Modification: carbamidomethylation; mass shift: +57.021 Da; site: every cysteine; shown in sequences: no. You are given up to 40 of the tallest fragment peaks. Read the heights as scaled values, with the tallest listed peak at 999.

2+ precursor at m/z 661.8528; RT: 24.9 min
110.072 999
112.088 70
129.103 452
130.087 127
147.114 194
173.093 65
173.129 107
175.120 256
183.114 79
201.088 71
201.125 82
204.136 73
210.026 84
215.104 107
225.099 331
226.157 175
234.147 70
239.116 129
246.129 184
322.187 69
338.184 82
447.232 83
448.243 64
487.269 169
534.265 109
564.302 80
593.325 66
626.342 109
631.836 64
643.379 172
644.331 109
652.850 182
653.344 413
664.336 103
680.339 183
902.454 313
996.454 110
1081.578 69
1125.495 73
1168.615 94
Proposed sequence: HSINIDRPTNR - 99%
PTMs: none
Molecular formula: C54H91N21O18
Monoisotopic mass: 1321.6851 Da
Precursor mass error: +4.5 ppm
Matched intensity: 53%
Cleavages seen: 6 of 10
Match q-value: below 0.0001
Measured neutral mass: 1321.691 Da
Order not fixed by the main ion series: N4-D6, P8-N10
Explained peaks: Imm-H (110.072); parent-NH3++ (653.344); b2+ (225.099); y1+ (175.120); b6+ (680.339); parent-H2O++ (652.850); y4+ (487.269); y5-NH3+ (626.342); internal-SI-CO (173.129); y10-NH3+ (1168.615); internal-SI (201.125); b3+ (338.184); internal-SI-H2O (183.114); Imm-R-NH3 (112.088); y9-NH3+ (1081.578); y5++ (322.187); y10++ (593.325)

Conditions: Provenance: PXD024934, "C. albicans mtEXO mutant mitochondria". The specimen is from Candida albicans. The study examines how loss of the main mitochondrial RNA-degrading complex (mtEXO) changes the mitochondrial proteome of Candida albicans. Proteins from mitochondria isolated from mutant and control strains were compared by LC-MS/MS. The digesting enzyme was trypsin. MS/MS on LTQ Orbitrap Elite, fragmentation by HCD.